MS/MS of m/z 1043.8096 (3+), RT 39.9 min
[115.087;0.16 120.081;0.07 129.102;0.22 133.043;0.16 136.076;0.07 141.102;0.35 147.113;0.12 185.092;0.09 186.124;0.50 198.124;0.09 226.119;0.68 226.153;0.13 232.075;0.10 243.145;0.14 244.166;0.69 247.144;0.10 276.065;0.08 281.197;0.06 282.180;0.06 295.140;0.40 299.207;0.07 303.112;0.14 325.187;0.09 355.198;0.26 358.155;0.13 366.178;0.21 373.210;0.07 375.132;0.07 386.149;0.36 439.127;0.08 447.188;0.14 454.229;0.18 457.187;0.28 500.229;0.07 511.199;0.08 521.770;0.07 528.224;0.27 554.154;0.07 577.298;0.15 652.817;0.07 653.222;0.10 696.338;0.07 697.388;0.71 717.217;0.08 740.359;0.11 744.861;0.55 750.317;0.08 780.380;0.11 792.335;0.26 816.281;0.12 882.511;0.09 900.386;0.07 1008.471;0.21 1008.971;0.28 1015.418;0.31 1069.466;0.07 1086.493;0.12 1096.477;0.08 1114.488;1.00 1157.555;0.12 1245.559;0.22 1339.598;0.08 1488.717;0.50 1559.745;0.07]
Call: [+57.0215]-KLYDYC[+57.0215]DVPQC[+57.0215]AAPSFDC[+57.0215]GKPQVEPK
Posterior probability: 80%
Close rivals: K[+57.0215]LYDYC[+57.0215]DVPQC[+57.0215]AAPSFDC[+57.0215]GKPQVEPK (confidence 5%)
The doubt is over which residue is modified.
Protein: Plasminogen (PLG, P00747); Position in protein: 550-575; Precursor neutral mass: 3128.407 Da
Explained peaks (best match):
[115.087;0.16(unknown) 120.081;0.07(imm F) 129.102;0.22(y1-H2O) 133.043;0.16(imm C(cam)) 136.076;0.07(imm Y) 141.102;0.35(b2-H2O^2) 147.113;0.12(y1) 185.092;0.09(int PS) 186.124;0.50(b1) 198.124;0.09(int PQ-CO) 226.119;0.68(int PQ) 226.153;0.13(y2-H2O) 232.075;0.10(int C[+57.0215]A) 243.145;0.14(unknown) 244.166;0.69(y2) 247.144;0.10(unknown) 276.065;0.08(int C[+57.0215]D) 281.197;0.06(b2-H2O) 282.180;0.06(b2-NH3) 295.140;0.40(unknown) 299.207;0.07(b2) 303.112;0.14(int C[+57.0215]AA) 325.187;0.09(int VPQ) 355.198;0.26(y3-H2O) 358.155;0.13(unknown) 366.178;0.21(unknown) 373.210;0.07(y3) 375.132;0.07(int C[+57.0215]DV) 386.149;0.36(int PQC[+57.0215]) 439.127;0.08(int DYC[+57.0215]) 447.188;0.14(int PSFD) 454.229;0.18(int PQVE) 457.187;0.28(int PQC[+57.0215]A) 500.229;0.07(unknown) 511.199;0.08(unknown) 521.770;0.07(y9^2) 528.224;0.27(int PQC[+57.0215]AA) 554.154;0.07(int DYC[+57.0215]D) 577.298;0.15(b4) 652.817;0.07(y11^2) 653.222;0.10(unknown) 696.338;0.07(y12^2) 697.388;0.71(y6) 717.217;0.08(unknown) 740.359;0.11(b5) 744.861;0.55(y13^2) 750.317;0.08(b11^2) 780.380;0.11(y14^2) 792.335;0.26(unknown) 816.281;0.12(unknown) 882.511;0.09(y8) 900.386;0.07(b6) 1008.471;0.21(y18^2) 1008.971;0.28(y18^2 M+1) 1015.418;0.31(b7) 1069.466;0.07(unknown) 1086.493;0.12(a8) 1096.477;0.08(b8-H2O) 1114.488;1.00(b8) 1157.555;0.12(y10) 1245.559;0.22(unknown) 1339.598;0.08(b10) 1488.717;0.50(y13) 1559.745;0.07(y14)]

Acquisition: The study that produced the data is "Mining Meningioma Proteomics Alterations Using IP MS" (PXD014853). The sample was obtained from Homo sapiens. Interaction partners of Annexin A2 (ANXA2) were sought in meningioma brain tumor tissue by immunoprecipitation with an ANXA2-specific antibody followed by LC-MS/MS. This belongs to a larger proteomics study of meningioma grades versus non-tumor controls. Sample details: material: brain tumor tissue lysate; treatment: immunoprecipitation with anti-ANXA2 antibody; extract: ANXA2 immunoprecipitate, SDS-PAGE separated. Digestion: trypsin. The instrument was Q Exactive, and the fragmentation method was HCD.